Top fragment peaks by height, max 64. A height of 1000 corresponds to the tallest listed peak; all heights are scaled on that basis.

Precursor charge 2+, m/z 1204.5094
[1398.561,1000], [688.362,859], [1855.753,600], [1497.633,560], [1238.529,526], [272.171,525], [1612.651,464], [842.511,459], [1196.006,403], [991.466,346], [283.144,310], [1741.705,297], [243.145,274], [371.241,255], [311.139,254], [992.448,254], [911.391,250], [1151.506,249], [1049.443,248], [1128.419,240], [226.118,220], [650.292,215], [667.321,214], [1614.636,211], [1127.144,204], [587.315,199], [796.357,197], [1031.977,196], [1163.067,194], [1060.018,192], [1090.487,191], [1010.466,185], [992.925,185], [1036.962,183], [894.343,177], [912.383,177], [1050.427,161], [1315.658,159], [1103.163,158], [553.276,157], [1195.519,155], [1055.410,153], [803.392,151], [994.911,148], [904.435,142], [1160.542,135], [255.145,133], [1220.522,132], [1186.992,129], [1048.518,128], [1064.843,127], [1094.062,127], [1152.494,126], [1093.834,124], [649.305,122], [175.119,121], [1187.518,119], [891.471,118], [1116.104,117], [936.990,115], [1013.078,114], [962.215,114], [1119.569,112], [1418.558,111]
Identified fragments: 175.119: y1+ +R; 272.171: y2+ +P; 371.241: y3+ +V; 587.315: y5+ +SE; 688.362: y6+ +T; 803.392: y7+ +D; 904.435: y8+ +T; 991.466: y9+ +S; 1151.506: y10+ +C(+57.02); 1238.529: y11+ +S; 1398.561: y12+ +C(+57.02); 1497.633: y13+ +V; 1612.651: y14+ +D; 1741.705: y15+ +E; 1855.753: y16+ +N; 1049.443: y18++ +NK; 311.139: b2+ +YF; 553.276: b4+ +NK; 667.321: b5+ +N; 796.357: b6+ +E; 911.391: b7+ +D; 1010.466: b8+ +V; 255.145: y2-NH3+; 1220.522: y11-H2O+; 649.305: b5-H2O+; 650.292: b5-NH3+; 992.448: b8-H2O+; 283.144: a2+; 1195.519: prec-H2O++; 1196.006: prec-NH3++; 243.145: internal-NK
Best hit: YFNKNEDVC(+57.02)SC(+57.02)STDTSEVPR [0.99]
PTMs: carbamidomethylation on C9 and carbamidomethylation on C11
Chemical formula: C98H150N28O39S2
Calculated monoisotopic mass: 2407.0056 Da
Intensity explained: 64%
Bond coverage: 16 of 19
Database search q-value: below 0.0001
From protein: Nuclear pore complex protein Nup153 (NUP153, P49790)
Species: Homo sapiens

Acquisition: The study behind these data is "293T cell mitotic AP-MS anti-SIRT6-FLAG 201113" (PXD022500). Sample organism: Homo sapiens. Experimental condition: strain: HEK293T; material: cells; treatment: paclitaxel (mitotic arrest); time: mitosis; medium: DMEM with 10% fetal bovine serum; extract: anti-FLAG immunoprecipitation, in-gel digest. Proteolysis: trypsin. MS instrument: Q Exactive HF | fragmentation: HCD.